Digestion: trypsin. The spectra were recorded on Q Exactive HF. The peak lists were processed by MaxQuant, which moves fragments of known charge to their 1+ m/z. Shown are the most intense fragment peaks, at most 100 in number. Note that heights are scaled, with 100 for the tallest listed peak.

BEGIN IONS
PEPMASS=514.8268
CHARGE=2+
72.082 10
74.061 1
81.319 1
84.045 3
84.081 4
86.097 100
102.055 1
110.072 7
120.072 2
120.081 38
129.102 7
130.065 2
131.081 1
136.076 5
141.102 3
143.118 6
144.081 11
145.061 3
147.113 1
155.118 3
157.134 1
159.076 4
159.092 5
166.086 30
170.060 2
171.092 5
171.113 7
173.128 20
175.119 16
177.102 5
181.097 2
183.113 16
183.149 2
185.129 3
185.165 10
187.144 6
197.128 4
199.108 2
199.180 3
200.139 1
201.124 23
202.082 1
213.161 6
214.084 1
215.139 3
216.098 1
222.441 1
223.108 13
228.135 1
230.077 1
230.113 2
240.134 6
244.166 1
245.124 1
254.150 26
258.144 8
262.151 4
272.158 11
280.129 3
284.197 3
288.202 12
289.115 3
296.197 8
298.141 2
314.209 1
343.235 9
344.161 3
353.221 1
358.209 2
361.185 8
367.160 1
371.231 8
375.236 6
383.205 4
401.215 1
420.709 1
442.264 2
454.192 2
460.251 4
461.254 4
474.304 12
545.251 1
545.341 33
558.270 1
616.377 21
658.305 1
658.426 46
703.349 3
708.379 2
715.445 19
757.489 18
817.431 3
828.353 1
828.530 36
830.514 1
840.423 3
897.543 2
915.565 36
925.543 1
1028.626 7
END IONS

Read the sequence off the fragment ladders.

A precursor at m/z 514.8268 with charge 2+ means a neutral mass of 1027.639 Da.

From the C-terminus, the y series, with water plus one proton (19.018) as its origin:
y1 175.119: +156.101 = R
y2 262.151: +87.032 = S
y3 375.236: +113.085 = L/I
y4 474.304: +99.068 = V
y5 545.341: +71.037 = A
y6 658.426: +113.085 = L/I
y7 757.489: +99.063 = V
y8 828.530: +71.041 = A
y9 915.565: +87.035 = S
Interval from the last y ion to the full peptide (MH+): 113.08 = L/I

The b ions, taken from the N-terminus, build up from a proton (1.007):
b2 201.124: +200.117 = maybe L/I + S, or T + V; order not shown
b3 272.158: +71.034 = A
b4 371.231: +99.073 = V

Peptide matched to the spectrum: ISAVLAVLSR, computed mass 1027.639 Da. The masses do not tell L from I, so that choice is not read from the ladders.

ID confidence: secure, 99%
Fragment assignments: 72.08 [imm V], 86.10 [imm L/I], 131.08 [internal SA-CO], 143.12 [internal AV-CO], 157.13 [internal LA-CO], 159.08 [internal SA], 171.11 [internal AV], 173.13 [a2], 175.12 [y1], 183.11 [b2-H2O], 185.13 [internal LA], 185.17 [internal VL-CO], 201.12 [b2], 213.16 [internal VL], 240.13 [internal SAV-H2O], 244.17 [a3], 245.12 [y2-NH3], 254.15 [b3-H2O], 258.14 [internal SAV], 262.15 [y2], 272.16 [b3], 284.20 [internal AVL], 343.24 [a4], 353.22 [b4-H2O], 358.21 [y3-NH3], 371.23 [b4], 375.24 [y3], 474.30 [y4], 545.34 [y5], 658.43 [y6], 757.49 [y7], 828.53 [y8], 915.57 [y9]